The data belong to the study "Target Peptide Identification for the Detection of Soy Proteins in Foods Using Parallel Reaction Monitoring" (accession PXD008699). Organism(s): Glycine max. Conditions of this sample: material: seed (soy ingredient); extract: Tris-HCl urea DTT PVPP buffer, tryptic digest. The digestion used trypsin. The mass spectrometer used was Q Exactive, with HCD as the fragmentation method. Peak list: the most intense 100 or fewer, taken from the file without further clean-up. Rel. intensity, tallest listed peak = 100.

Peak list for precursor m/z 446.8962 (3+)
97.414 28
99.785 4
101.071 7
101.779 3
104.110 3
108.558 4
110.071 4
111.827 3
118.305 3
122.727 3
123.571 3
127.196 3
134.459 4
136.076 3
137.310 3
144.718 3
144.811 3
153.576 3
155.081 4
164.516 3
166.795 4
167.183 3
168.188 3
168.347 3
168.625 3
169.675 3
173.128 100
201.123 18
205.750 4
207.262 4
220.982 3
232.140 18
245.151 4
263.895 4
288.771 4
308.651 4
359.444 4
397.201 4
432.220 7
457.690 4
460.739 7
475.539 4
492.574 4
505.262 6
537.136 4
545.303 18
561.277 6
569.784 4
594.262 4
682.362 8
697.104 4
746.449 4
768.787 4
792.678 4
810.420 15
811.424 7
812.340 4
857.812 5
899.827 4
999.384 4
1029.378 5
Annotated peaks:
232.140	y2 +GR
432.220	y4 +AE
545.303	y5 +L
682.362	y6 +H
810.420	y7 +Q
505.262	y9^2 +AQ
569.784	y10^2 +E
201.123	b2 +SL
397.201	y7-NH3^2
460.739	y8-H2O^2
173.128	a2
101.071	immonium Q
110.071	immonium H
811.424	y7 isotope
Top candidate: SLEAQQHLAEGR
How sure: 0.99
Modifications: none; Elemental formula: C55H91N19O20; Precursor error: -1.5 ppm; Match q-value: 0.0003; Precursor neutral mass: 1337.667 Da; Order not fixed by the main ion series: S1-L2, A4-Q5, A9-E10, G11-R12